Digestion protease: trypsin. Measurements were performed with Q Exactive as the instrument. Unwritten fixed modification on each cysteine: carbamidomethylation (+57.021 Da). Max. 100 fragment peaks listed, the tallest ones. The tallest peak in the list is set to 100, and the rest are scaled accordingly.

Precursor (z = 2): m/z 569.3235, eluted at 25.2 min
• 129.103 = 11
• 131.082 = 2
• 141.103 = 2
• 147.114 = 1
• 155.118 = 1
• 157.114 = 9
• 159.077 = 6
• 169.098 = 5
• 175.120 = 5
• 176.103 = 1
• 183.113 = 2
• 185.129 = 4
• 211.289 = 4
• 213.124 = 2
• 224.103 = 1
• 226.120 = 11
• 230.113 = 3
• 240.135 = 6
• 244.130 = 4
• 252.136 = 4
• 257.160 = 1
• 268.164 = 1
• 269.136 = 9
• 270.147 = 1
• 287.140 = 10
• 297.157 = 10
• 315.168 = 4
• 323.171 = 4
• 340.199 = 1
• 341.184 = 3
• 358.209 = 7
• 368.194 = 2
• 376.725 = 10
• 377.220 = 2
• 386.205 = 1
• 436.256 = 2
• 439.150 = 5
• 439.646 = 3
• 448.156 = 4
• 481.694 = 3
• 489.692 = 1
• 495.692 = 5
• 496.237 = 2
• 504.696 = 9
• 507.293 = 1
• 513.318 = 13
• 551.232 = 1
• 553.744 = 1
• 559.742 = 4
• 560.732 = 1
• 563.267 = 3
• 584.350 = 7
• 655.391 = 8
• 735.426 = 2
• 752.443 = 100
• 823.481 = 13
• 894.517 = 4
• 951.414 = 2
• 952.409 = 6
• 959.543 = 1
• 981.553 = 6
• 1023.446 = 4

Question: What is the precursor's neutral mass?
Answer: Neutral mass = 2 × (m/z − 1.00728) = 1136.632 Da.

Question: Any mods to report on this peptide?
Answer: No modifications to list.

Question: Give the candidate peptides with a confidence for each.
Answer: {"GVSAAPAAPVAAR": "99%"}

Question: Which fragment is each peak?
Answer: {"129.103": "a2", "131.082": "int. SA-CO", "141.103": "int. AP-CO", "159.077": "int. SA", "169.098": "int. AP", "175.120": "y1", "226.120": "b3-H2O", "230.113": "int. SAA", "240.135": "int. AAP", "244.130": "b3", "268.164": "int. APV", "297.157": "b4-H2O", "315.168": "b4", "358.209": "a5", "368.194": "b5-H2O", "376.725": "y8(2+)", "386.205": "b5", "436.256": "int. PAAPV", "507.293": "int. PAAPVA", "513.318": "y5", "584.350": "y6", "655.391": "y7", "752.443": "y8", "823.481": "y9", "894.517": "y10", "981.553": "y11"}